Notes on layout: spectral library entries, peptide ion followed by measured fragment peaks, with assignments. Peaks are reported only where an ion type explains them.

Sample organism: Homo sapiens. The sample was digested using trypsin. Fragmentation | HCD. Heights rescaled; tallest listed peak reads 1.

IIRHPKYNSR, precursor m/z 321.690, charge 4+
110.071:0.251 imm H
136.075:0.296 imm Y
175.119:0.398 y1
255.473:0.143 y6^3
262.151:0.535 y2
334.180:0.093 y5^2
376.194:0.244 y3
382.705:0.952 y6^2
390.887:0.834 y9^3
407.252:0.449 internal IRH
454.774:0.127 b7^2
520.333:0.233 b4
539.256:1.000 y4
667.350:0.447 y5
Est. probability: 0.98

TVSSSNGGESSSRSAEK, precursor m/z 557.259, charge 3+
129.102:0.087 y1-H2O
130.086:0.031 y1-NH3
147.113:0.057 y1
173.129:0.982 a2
201.123:0.232 b2
244.092:0.014 internal GGE
276.154:0.023 y2
426.213:0.023 y8^2
519.243:0.024 y10^2
547.757:0.068 y11^2
551.251:0.025 precursor-H2O^3
551.591:0.043 precursor-NH3^3
596.263:0.027 y12-NH3^2
604.780:0.082 y12^2
639.780:0.032 y13-NH3^2
648.294:0.147 y13^2
691.809:0.129 y14^2
726.320:0.101 y15-H2O^2
726.817:0.120 y15-NH3^2
735.327:1.000 y15^2
764.383:0.023 y7
784.855:0.024 y16^2
851.421:0.057 y8
980.452:0.023 y9
1037.472:0.035 y10
1094.507:0.067 y11
Est. probability: 0.99